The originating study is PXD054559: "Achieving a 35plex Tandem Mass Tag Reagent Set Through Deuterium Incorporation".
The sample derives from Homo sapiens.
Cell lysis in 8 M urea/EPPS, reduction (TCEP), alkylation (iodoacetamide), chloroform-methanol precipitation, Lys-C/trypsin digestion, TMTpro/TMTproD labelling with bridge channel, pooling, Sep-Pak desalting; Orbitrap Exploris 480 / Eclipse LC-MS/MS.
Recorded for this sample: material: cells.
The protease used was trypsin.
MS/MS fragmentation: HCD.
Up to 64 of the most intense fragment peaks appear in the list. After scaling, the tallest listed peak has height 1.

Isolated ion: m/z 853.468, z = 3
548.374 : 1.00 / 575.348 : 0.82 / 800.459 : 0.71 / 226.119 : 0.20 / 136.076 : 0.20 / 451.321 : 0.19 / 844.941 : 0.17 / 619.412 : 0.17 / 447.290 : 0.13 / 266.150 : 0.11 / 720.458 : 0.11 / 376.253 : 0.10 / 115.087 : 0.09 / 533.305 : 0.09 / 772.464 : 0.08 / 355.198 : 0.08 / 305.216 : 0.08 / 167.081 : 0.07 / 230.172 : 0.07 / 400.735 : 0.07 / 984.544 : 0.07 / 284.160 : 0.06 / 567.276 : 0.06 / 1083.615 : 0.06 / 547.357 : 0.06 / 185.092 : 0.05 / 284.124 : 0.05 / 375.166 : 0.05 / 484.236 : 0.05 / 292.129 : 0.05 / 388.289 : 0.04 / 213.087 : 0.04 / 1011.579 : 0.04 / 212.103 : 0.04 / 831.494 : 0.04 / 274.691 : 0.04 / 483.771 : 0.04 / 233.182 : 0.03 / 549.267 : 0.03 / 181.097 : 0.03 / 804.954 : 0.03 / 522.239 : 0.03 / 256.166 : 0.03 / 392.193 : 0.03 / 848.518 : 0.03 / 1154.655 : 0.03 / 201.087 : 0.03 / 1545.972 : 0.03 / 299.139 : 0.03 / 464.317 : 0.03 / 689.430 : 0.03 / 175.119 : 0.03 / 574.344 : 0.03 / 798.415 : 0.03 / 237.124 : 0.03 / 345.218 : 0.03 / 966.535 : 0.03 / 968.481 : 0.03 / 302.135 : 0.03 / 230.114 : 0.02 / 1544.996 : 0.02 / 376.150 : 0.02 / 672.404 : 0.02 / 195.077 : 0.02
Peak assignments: y1 +K(tmtpro) 451.321 | y2 +P 548.374 | y2²⁺ 274.691 | y3 +A 619.412 | y4 +T 720.458 | y5 +Q 848.518 | y6 +Y 1011.579 | b1 +(tmtpro)-A 376.253 | b2 +A 447.290 | b3 +Q 575.348 | b4 +P 672.404 | b5 +Q 800.459 | b7 +PS 984.544 | b8 +V 1083.615 | b9 +A 1154.655 | y5-NH3 831.494 | b7-H2O 966.535 | a3 547.357 | a5 772.464 | int(PS-H2O) 167.081 | int(PS) 185.092 | int(AE) 201.087 | int(QT-H2O) 212.103 | int(QP) 226.119 | int(QT) 230.114 | int(PSV-H2O) 266.150 | int(AET-H2O) 284.124 | int(PSV) 284.160 | int(YQ) 292.129 | int(AET) 302.135 | int(PSVA) 355.198 | immonium Y 136.076 | whole tag 305.216
Peptide: (tmtpro)-AAQPQPSVAETYYQTAPK(tmtpro)
Match confidence: 99%
Modified residues: a TMTpro tag on the N-terminus and a TMTpro tag on K18; Theoretical neutral mass: 2557.3673 Da; Intensity explained: 78%; Bonds covered: 14 of 17; Protein match: Zinc finger RNA-binding protein (ZFR, Q96KR1); Observed mass: 2557.382 Da